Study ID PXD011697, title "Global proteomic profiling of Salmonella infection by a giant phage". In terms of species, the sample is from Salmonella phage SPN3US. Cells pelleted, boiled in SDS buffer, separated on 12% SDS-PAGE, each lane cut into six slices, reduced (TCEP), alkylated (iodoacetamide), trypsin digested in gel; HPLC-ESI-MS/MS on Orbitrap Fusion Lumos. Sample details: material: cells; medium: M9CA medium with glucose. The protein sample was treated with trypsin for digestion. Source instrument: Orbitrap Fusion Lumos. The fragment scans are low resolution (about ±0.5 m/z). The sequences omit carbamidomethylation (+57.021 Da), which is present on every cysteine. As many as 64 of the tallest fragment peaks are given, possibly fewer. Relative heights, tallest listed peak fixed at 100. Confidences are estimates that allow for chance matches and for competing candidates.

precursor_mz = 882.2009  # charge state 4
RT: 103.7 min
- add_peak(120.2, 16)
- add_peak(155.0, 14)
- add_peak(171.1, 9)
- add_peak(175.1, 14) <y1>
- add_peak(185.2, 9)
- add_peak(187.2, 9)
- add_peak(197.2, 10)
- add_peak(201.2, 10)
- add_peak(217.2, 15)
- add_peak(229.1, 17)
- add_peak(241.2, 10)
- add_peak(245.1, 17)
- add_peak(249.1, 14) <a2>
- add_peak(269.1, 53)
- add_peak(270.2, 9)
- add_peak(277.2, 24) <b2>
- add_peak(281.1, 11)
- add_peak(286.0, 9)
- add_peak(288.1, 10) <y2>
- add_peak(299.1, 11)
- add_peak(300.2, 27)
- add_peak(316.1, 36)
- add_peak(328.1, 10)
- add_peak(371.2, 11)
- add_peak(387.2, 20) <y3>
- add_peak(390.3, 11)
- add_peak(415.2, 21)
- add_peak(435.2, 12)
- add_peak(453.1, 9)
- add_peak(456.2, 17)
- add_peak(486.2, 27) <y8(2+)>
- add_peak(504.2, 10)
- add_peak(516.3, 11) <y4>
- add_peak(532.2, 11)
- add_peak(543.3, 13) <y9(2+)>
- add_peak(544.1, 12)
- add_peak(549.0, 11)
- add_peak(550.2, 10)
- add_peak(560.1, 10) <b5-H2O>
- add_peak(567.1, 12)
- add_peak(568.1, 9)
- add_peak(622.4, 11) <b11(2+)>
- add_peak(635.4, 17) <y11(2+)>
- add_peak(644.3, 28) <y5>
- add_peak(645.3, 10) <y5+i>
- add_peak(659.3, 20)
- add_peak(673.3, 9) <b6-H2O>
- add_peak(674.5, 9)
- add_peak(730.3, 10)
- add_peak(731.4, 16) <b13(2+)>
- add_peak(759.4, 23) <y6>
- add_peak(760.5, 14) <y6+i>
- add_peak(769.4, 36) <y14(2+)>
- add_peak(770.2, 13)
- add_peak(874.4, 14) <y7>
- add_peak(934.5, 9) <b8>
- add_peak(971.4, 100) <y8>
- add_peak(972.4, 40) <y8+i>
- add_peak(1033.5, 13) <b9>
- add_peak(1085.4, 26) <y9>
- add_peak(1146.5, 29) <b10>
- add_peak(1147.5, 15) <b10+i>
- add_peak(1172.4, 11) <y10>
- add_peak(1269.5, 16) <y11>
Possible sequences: {"FELTSIKDVLPFAVEDAIPGNPSNPDDQEVIR": 0.99}
Modified residues: none
Molecular formula: C157H245N39O53
Share of listed intensity explained: 53%
Bonds covered: 18 of 31
Protein: Uncharacterized protein (SPN3US_0225, G5DEW8)
Location: 179-210
Protein's organism: Salmonella phage
Measured neutral mass: 3524.774 Da
Residues the ladder does not order: F1-E2, L3-D8, F12-A13, V14-I18, P19-N21